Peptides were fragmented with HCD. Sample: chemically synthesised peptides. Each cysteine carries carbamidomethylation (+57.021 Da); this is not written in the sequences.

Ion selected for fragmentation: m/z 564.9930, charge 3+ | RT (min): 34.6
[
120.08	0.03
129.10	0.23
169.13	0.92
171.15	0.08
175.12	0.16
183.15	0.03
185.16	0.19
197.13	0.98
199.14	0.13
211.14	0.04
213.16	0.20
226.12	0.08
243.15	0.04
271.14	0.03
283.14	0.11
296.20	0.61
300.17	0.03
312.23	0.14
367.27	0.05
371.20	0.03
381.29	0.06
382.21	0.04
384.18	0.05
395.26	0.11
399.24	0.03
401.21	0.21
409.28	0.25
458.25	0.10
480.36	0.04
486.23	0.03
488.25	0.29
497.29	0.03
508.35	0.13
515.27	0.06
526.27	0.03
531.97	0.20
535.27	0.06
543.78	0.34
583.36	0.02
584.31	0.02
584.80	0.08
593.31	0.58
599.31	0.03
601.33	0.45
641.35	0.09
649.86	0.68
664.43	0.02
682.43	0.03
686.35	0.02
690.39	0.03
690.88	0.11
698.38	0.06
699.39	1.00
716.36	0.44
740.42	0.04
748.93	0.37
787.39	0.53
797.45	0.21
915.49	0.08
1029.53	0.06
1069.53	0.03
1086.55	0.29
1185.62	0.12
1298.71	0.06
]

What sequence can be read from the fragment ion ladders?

For the precursor at m/z 564.9930 in charge state 3+, the neutral mass is 1691.957 Da.

With water plus a proton (19.018) as the starting point, the y ladder from the C-terminus reads:
y1 175.12: +156.10 = R
y3 401.21: +226.09 = a gap, perhaps E + P
y4 488.25: +87.04 = S
y5 601.33: +113.08 = L/I
y6 716.36: +115.03 = D
y7 787.39: +71.03 = A
y8 915.49: +128.10 = K
y9 1029.53: +114.04 = N
y10 1086.55: +57.02 = G
y11 1185.62: +99.07 = V
y12 1298.71: +113.09 = L/I
MH+ minus the last y ion: 394.25 = a stretch that the mass alone does not identify

Stepping through the b ions from the N-terminus, beginning from a proton (1.007):
b2 197.13: +196.12 = a gap, perhaps P + V
b3 296.20: +99.07 = V
b4 395.26: +99.06 = V
b5 508.35: +113.09 = L/I

These singly charged ions give only part of the sequence: [196.12 Da]VVLVGNKADLS[226.09 Da]R. Leu and Ile weigh the same, so both are written L.

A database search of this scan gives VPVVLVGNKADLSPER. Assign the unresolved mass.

- VP: calculated 196.121, observed 196.12
- PE: calculated 226.095, observed 226.09
Peptide mass: 1691.957 Da (calculated).

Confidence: high, 99%
Annotation: y1 175.12; y3 401.21; y4 488.25; y5 601.33; y6 716.36; y7 787.39; y8 915.49; y8²⁺ 458.25; y9 1029.53; y9²⁺ 515.27; y10 1086.55; y10²⁺ 543.78; y11 1185.62; y11²⁺ 593.31; y12 1298.71; y12²⁺ 649.86; y13²⁺ 699.39; y14²⁺ 748.93; y15²⁺ 797.45; y15³⁺ 531.97; b2 197.13; b3 296.20; b4 395.26; b5 508.35; y5-NH3 584.31; y10-NH3 1069.53; y10-NH3²⁺ 535.27; y11-NH3²⁺ 584.80; y12-NH3²⁺ 641.35; y13-H2O²⁺ 690.39; y13-NH3²⁺ 690.88; y14-NH3²⁺ 740.42; a2 169.13; a4 367.27; a5 480.36; internal VV-CO 171.15; internal VL-CO 185.16; internal VV 199.14; internal VL 213.16; internal NK 243.15; internal VGN 271.14; internal GNK 300.17; internal VVL 312.23; internal GNKA 371.20; internal VGNK 399.24; internal PVVL 409.28